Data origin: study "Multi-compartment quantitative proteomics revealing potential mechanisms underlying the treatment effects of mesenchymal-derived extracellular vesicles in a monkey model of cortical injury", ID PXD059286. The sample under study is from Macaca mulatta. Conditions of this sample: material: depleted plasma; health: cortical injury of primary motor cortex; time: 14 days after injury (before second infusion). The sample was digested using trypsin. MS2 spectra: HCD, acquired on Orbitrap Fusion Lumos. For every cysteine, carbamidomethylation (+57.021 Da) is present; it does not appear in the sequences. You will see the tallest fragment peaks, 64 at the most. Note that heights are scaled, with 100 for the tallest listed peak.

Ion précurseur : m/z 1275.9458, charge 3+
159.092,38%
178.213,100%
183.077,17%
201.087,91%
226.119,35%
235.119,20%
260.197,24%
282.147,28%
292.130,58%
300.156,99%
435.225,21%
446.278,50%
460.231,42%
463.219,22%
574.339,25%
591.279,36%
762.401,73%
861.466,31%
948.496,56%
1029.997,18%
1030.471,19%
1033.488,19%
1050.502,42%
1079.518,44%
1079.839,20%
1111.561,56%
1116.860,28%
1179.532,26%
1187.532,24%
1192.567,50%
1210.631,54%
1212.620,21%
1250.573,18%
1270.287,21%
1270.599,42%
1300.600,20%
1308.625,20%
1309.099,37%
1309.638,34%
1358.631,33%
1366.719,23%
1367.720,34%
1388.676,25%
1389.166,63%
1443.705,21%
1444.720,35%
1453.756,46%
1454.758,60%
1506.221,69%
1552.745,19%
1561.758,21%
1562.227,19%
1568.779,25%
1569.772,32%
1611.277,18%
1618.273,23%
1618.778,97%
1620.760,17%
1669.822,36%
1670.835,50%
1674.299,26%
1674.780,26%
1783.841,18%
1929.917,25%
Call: EAVYQPQPHPQPAPYGHCVTDSGVVYSVGMQWLK
Confidence: confident, 99%
Modifications: only the fixed ones
Elemental formula: C173H253N45O50S2
Monoisotopic mass: 3824.8079 Da
Precursor error: +2.0 ppm
Matched intensity: 58%
Source protein: Fibronectin (FN1, G7N8U7)
Species: Macaca mulatta
Precursor neutral mass: 3824.816 Da
Stretches of unproven order: E1-A2, P6-H9, P10-A13, P14-G16, H17-V19, G23-V24, G29-M30, L33-K34
Fragment annotation:
W immonium: 159.092
b2-H2O: 183.077
b2: 201.087
internal QP: 226.119
internal PH: 235.119
y2: 260.197
b3-H2O: 282.147
internal YQ: 292.130
b3: 300.156
a4: 435.225
y3: 446.278
internal PQPH: 460.231
b4: 463.219
y4: 574.339
b5: 591.279
y6: 762.401
y7: 861.466
y8: 948.496
y18 2+: 1033.488
b9: 1050.502
y9: 1111.561
y10: 1210.631
y12: 1366.719
y12 iso1: 1367.720
y25 2+: 1388.676
b13: 1443.705
b13 iso1: 1444.720
y13: 1453.756
y13 iso1: 1454.758
y14: 1568.779
y14 iso1: 1569.772
y29 2+: 1618.273
y15: 1669.822
y15 iso1: 1670.835